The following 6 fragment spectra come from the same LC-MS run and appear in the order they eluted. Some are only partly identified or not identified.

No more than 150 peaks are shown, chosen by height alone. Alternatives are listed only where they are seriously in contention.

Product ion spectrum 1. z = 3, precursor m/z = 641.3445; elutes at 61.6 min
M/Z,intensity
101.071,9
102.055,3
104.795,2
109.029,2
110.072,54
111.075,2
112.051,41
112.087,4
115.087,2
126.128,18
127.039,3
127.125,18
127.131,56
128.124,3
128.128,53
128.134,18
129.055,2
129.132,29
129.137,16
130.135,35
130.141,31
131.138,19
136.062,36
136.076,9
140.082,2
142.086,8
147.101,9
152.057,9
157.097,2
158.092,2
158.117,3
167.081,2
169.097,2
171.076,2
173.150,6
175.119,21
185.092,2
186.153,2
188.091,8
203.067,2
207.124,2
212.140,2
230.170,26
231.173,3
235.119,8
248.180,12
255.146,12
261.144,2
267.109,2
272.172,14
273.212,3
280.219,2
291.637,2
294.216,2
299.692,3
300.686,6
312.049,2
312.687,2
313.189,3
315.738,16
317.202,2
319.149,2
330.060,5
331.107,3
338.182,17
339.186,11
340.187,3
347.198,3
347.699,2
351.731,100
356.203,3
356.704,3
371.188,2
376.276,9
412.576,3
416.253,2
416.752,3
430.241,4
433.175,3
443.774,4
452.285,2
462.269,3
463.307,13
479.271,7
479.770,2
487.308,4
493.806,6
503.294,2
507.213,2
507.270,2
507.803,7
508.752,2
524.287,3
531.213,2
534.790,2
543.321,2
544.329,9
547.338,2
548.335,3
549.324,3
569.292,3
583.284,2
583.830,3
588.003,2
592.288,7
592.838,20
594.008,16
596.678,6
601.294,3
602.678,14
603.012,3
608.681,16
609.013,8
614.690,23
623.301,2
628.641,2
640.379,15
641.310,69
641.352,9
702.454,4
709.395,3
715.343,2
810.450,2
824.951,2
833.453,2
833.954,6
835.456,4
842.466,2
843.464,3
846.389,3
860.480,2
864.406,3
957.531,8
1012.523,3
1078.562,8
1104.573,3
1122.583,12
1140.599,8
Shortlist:
- [TMT6plex]-K[TMT6plex]DPSQTS[Phospho]PLGTPR - 70%
- [TMT6plex]-K[TMT6plex]DPSQT[Phospho]SPLGTPR - 30%
From protein: Pleckstrin homology domain-containing family A member 6 (Plekha6, Q7TQG1) | Organism: Mus musculus | Neutral mass: 1921.012 Da
Ion assignments (first sequence):
ion	m/z
immonium Q	101.071
immonium R-NH3	112.087
reporter ion	126.128
reporter ion	127.125
reporter ion	127.131
reporter ion	128.124
reporter ion	128.128
reporter ion	128.134
reporter ion	129.132
reporter ion	129.137
reporter ion	130.135
reporter ion	130.141
reporter ion	131.138
y1-NH3	158.092
y1	175.119
whole tag	230.170
whole tag 13C	231.173
y2-NH3	255.146
y2	272.172
b1++	294.216
b2++	351.731
y4	430.241
b4++	443.774
b5++	507.803
y5	543.321
b6-H2O++	549.324
b7-H3PO4++	592.838
precursor-H3PO4+++	608.681
precursor-H3PO4+++ 13C	609.013
b2	702.454
y7-H3PO4	709.395
y8-H3PO4	810.450
y11-H3PO4	1122.583

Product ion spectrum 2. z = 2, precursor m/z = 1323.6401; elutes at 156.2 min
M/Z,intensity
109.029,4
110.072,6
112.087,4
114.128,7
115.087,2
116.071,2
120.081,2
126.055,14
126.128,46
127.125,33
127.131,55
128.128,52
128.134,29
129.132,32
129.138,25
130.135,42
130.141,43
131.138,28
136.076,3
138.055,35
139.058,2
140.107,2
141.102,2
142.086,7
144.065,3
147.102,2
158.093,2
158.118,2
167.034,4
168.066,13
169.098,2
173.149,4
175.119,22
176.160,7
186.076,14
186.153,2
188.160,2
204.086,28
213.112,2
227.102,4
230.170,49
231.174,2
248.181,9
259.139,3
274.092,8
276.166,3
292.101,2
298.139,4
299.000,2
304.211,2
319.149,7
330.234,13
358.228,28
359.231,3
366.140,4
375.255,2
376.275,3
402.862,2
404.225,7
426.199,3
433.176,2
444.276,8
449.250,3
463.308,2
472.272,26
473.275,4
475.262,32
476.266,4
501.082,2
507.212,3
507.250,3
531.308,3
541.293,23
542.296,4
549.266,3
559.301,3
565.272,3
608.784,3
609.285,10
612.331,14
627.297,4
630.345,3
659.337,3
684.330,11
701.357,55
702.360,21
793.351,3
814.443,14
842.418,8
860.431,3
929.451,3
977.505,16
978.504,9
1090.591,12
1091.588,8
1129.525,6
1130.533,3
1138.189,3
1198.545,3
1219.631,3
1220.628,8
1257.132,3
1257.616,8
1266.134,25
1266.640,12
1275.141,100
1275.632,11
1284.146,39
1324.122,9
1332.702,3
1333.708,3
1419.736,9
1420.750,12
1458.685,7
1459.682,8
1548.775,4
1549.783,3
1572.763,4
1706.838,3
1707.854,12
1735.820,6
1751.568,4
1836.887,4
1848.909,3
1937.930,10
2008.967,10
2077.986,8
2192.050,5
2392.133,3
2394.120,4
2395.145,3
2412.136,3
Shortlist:
- [TMT6plex]-QNSATES[Phospho]AESIEIYIPEAQTR - 60%
- [TMT6plex]-QNSAT[Phospho]ESAESIEIYIPEAQTR - 25%
- [TMT6plex]-QNS[Phospho]ATESAESIEIYIPEAQTR - 10%
From protein: Disks large-associated protein 1 (Dlgap1, Q9D415) | Organism: Mus musculus | Neutral mass: 2645.266 Da
Ion assignments (first sequence):
ion	m/z
immonium R-NH3	112.087
reporter ion	126.128
reporter ion	127.125
reporter ion	127.131
reporter ion	128.128
reporter ion	128.134
reporter ion	129.132
reporter ion	129.138
reporter ion	130.135
reporter ion	130.141
reporter ion	131.138
immonium Y	136.076
y1-NH3	158.093
y1	175.119
whole tag	230.170
whole tag 13C	231.174
y2-NH3	259.139
y2	276.166
int(PEA)	298.139
a1	330.234
b1	358.228
b1 13C	359.231
y3	404.225
int(PEAQ)	426.199
a2	444.276
b2	472.272
b2 13C	473.275
y4	475.262
y4 13C	476.266
a3	531.308
b3-H2O	541.293
b3-H2O 13C	542.296
b3	559.301
b4-H2O	612.331
b4	630.345
y6-NH3	684.330
y6	701.357
y6 13C	702.360
y7	814.443
b6-H2O	842.418
b6	860.431
b7-H3PO4	929.451
y8	977.505
y8 13C	978.504
y9	1090.591
y9 13C	1091.588
b9-H3PO4	1129.525
b9-H3PO4 13C	1130.533
y10	1219.631
y12	1419.736
y12 13C	1420.750
b12-H3PO4	1458.685
b12-H3PO4 13C	1459.682

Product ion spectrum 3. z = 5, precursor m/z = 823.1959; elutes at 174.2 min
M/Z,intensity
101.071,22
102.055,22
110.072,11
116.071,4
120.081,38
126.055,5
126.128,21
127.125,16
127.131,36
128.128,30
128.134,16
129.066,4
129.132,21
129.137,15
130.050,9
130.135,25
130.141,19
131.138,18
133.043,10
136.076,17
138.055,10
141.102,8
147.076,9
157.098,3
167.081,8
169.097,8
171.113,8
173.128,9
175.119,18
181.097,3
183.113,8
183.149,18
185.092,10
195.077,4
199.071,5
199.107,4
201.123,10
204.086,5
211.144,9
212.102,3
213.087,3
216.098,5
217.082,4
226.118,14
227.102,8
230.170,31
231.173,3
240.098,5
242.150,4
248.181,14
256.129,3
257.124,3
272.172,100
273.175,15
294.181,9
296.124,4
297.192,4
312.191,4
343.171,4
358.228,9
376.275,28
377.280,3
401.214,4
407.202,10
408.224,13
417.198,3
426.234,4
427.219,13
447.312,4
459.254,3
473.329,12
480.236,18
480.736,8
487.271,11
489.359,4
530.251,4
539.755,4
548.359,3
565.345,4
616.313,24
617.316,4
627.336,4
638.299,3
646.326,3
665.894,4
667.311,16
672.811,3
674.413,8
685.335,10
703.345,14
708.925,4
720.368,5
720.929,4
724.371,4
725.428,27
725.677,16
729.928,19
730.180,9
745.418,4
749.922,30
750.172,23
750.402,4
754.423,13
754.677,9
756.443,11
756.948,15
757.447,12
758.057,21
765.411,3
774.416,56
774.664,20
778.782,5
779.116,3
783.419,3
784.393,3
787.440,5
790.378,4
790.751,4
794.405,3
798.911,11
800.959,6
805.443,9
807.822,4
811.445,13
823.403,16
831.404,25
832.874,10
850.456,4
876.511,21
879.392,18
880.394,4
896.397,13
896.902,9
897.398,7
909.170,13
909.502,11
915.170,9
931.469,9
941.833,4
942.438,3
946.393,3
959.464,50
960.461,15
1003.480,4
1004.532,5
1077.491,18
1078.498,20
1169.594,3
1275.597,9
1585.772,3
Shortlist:
- [TMT6plex]-QEESQQPLTDLSPAGVTVLGAFGDS[Phospho]PTPTPDHEEPR - 85%
Formula: C171[13C]4H273N45[15N]O66P | Precursor mass error: +4.1 ppm | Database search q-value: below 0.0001 | From protein: PILR alpha-associated neural protein (Pianp, Q6P1B3) | Organism: Mus musculus | Neutral mass: 4110.943 Da
Ion assignments:
ion	m/z
immonium Q	101.071
immonium E	102.055
immonium H	110.072
immonium F	120.081
reporter ion	126.128
reporter ion	127.125
reporter ion	127.131
reporter ion	128.128
reporter ion	128.134
reporter ion	129.132
reporter ion	129.137
reporter ion	130.135
reporter ion	130.141
reporter ion	131.138
y1	175.119
int(PAG)	226.118
whole tag	230.170
whole tag 13C	231.173
int(LGA)	242.150
int(SPA)	256.129
y2	272.172
y2 13C	273.175
int(PLT-H2O)	294.181
int(PLT)	312.191
b1	358.228
y3	401.214
int(TDLS)	417.198
int(PAGVT)	426.234
int(PLTD)	427.219
b2	487.271
y4	530.251
b3	616.313
b3 13C	617.316
int(PLTDLS)	627.336
y11++	638.299
y5	667.311
y12-H3PO4++	672.811
b4-H2O	685.335
b4	703.345
y14++	807.822
b5	831.404
y7	879.392
y7 13C	880.394
y17-H3PO4++	896.397
y17-H3PO4++ 13C	896.902
y17-H3PO4++ 13C2	897.398
a6	931.469
b6-NH3	942.438
b6	959.464
b6 13C	960.461
y9	1077.491
y9 13C	1078.498
b8	1169.594
y11	1275.597

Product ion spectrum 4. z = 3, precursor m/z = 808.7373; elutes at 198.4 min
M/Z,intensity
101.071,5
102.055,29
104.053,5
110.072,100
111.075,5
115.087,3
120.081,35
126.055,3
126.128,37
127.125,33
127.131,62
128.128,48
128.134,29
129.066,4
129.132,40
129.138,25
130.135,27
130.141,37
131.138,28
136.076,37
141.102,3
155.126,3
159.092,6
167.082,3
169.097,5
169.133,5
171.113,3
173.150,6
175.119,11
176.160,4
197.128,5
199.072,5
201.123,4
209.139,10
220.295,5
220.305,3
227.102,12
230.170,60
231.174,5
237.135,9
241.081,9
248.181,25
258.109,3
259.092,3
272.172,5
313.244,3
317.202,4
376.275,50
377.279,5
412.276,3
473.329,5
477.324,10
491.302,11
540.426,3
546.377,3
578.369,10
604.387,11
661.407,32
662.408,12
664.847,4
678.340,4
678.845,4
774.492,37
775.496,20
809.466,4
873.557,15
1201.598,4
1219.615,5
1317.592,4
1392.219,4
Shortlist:
- [TMT6plex]-SLS[Phospho]TSGES[Phospho]LYHVLGLDK[TMT6plex] - 20%
- [TMT6plex]-SLS[Phospho]TS[Phospho]GESLYHVLGLDK[TMT6plex] - 15%
- [TMT6plex]-SLS[Phospho]T[Phospho]SGESLYHVLGLDK[TMT6plex] - 10%
- [TMT6plex]-SLST[Phospho]SGES[Phospho]LYHVLGLDK[TMT6plex] - 10%
Neutral mass: 2423.190 Da
Ion assignments (first sequence):
ion	m/z
immonium E	102.055
immonium H	110.072
immonium H 13C	111.075
reporter ion	126.128
reporter ion	127.125
reporter ion	127.131
reporter ion	128.128
reporter ion	128.134
reporter ion	129.132
reporter ion	129.138
reporter ion	130.135
reporter ion	130.141
reporter ion	131.138
immonium Y	136.076
int(LG)	171.113
int(HV-CO)	209.139
whole tag	230.170
whole tag 13C	231.174
int(HV)	237.135
b1	317.202
y1	376.275
y1 13C	377.279
b2-H2O	412.276
y2	491.302
y3	604.387
y4	661.407
y4 13C	662.408
y5	774.492
y5 13C	775.496
y6	873.557

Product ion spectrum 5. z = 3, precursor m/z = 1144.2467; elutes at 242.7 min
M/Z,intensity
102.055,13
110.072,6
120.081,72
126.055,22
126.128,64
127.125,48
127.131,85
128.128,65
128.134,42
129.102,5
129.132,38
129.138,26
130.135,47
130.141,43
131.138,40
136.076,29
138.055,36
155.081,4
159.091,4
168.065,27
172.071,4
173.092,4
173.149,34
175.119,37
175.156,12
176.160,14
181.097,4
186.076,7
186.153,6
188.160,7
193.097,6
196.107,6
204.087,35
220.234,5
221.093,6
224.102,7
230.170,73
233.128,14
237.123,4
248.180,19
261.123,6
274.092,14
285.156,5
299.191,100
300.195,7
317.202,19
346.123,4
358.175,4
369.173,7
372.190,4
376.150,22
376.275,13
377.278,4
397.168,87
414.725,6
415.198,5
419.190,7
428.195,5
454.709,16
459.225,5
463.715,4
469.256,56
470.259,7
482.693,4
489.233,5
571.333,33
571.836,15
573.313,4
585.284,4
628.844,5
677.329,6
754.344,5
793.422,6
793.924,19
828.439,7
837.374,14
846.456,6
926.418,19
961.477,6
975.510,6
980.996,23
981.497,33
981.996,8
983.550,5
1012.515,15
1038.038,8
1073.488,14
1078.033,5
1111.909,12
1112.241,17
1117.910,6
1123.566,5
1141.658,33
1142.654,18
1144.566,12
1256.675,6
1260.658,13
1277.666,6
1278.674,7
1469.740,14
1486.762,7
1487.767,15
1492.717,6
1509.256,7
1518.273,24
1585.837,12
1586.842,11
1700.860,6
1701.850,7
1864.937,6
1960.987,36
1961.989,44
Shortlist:
- [TMT6plex]-S[Phospho]PPYTAFLGNLPYDVTEDSIK[TMT6plex]DFFR - 99%
Formula: C151[13C]8H235N32[15N]2O48P | Precursor mass error: +7.1 ppm | From protein: Eukaryotic translation initiation factor 4B (Eif4b, Q8BGD9) | Organism: Mus musculus | Neutral mass: 3429.718 Da
Ion assignments:
ion	m/z
immonium E	102.055
immonium F	120.081
reporter ion	126.128
reporter ion	127.125
reporter ion	127.131
reporter ion	128.128
reporter ion	128.134
reporter ion	129.132
reporter ion	129.138
reporter ion	130.135
reporter ion	130.141
reporter ion	131.138
immonium Y	136.076
y1	175.119
whole tag	230.170
int(LGN)	285.156
int(TED)	346.123
int(PPY)	358.175
a1	369.173
int(PYD)	376.150
b1	397.168
int(PPYT)	459.225
y3	469.256
y3 13C	470.259
int(LPYD)	489.233
y7++	571.333
y7++ 13C	571.836
y8++	628.844
int(PPYTAF)	677.329
b4	754.344
y11++	793.422
b6-H3PO4	828.439
b5-H2O	837.374
b6	926.418
b7-H3PO4	975.510
y14++	980.996
y14++ 13C	981.497
y14++ 13C2	981.996
b7	1073.488
y7	1141.658
y7 13C	1142.654
y8	1256.675
y10-NH3	1469.740
y10	1486.762
y24-NH3++	1509.256
y11	1585.837
y11 13C	1586.842
y12	1700.860
y12 13C	1701.850
y14	1960.987
y14 13C	1961.989

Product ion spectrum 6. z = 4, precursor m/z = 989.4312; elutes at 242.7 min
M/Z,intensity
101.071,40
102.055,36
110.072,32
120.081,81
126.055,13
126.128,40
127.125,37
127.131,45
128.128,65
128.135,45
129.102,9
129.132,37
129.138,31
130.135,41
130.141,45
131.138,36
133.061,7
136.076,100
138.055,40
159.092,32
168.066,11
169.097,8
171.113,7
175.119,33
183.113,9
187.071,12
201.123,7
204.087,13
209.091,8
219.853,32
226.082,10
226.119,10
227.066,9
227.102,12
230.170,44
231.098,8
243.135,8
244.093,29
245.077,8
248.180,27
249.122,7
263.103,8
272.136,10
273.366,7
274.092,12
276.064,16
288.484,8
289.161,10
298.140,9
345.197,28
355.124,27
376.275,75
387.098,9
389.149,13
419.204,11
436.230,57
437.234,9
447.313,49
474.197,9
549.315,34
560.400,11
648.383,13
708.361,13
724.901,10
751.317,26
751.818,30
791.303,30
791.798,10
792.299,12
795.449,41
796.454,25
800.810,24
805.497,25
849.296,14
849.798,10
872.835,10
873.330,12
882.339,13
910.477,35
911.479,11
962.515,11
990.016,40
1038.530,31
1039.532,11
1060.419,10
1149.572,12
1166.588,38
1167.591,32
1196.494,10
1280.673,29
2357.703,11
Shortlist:
- [TMT6plex]-DSSRDSS[Phospho]QS[Phospho]ENDYLQDC[Carbamidomethyl]LDAIQQDFVIFNR - 10%
- [TMT6plex]-DSSRDS[Phospho]S[Phospho]QSENDYLQDC[Carbamidomethyl]LDAIQQDFVIFNR - 10%
- [TMT6plex]-DSSRDS[Phospho]SQS[Phospho]ENDYLQDC[Carbamidomethyl]LDAIQQDFVIFNR - 10%
- [TMT6plex]-DSS[Phospho]RDSS[Phospho]QSENDYLQDC[Carbamidomethyl]LDAIQQDFVIFNR - 10%
Neutral mass: 3953.696 Da
Ion assignments (first sequence):
ion	m/z
immonium Q	101.071
immonium E	102.055
immonium F	120.081
reporter ion	126.128
reporter ion	127.125
reporter ion	127.131
reporter ion	128.128
reporter ion	128.135
reporter ion	129.132
reporter ion	129.138
reporter ion	130.135
reporter ion	130.141
reporter ion	131.138
immonium Y	136.076
y1	175.119
whole tag	230.170
y2-NH3	272.136
y2	289.161
b1	345.197
int(DC[Carbamidomethyl]L)	389.149
y3-NH3	419.204
y3	436.230
y3 13C	437.234
y4	549.315
y5	648.383
y6	795.449
y6 13C	796.454
b12++	849.296
b12++ 13C	849.798
y7	910.477
y7 13C	911.479
y8	1038.530
y8 13C	1039.532
y9-NH3	1149.572
y9	1166.588
y9 13C	1167.591

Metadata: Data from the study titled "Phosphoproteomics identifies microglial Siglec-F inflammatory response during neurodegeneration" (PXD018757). The specimen is from Mus musculus. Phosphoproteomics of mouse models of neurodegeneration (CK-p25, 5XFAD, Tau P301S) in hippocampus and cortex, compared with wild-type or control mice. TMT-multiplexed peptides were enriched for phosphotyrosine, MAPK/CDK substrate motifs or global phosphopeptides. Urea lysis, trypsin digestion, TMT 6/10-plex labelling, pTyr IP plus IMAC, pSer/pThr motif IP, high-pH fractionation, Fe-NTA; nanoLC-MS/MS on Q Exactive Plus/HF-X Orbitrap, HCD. Experimental condition: method: TMT labelled, phosphopeptide enrichment, LC-MS/MS. The sample was digested using trypsin. Precursors were fragmented using HCD.